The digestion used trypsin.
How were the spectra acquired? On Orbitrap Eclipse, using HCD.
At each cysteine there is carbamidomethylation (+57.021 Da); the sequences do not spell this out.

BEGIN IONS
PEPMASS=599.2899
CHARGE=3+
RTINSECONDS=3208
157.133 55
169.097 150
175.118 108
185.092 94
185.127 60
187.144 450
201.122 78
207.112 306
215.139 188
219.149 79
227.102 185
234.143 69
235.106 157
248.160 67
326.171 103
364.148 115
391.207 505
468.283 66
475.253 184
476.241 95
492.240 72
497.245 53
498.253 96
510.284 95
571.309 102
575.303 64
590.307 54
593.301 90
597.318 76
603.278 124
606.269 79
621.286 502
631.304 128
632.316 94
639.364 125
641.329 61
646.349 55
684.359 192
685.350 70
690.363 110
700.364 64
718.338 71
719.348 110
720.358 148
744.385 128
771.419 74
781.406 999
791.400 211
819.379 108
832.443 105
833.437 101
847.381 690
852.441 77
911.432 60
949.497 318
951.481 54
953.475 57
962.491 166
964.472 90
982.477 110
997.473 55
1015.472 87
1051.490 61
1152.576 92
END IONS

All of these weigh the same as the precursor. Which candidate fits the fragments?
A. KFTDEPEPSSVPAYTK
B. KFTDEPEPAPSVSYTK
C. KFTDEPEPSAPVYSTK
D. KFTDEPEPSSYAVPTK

It is B, KFTDEPEPAPSVSYTK. Matched b and y ions by option: 8 for A, 14 for B, 10 for C and 8 for D.

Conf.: highly likely, 90%
Fragment ions: 169.097: int(PA), 185.092: int(PS), 227.102: int(EP), 248.160: y2, 364.148: int(FTD), 391.207: y7++, 475.253: y9++, 492.240: b4, 498.253: y4, 597.318: y5, 603.278: b5-H2O, 621.286: b5, 684.359: y6, 718.338: b6, 781.406: y7, 847.381: b7, 852.441: y8, 949.497: y9, 1015.472: b9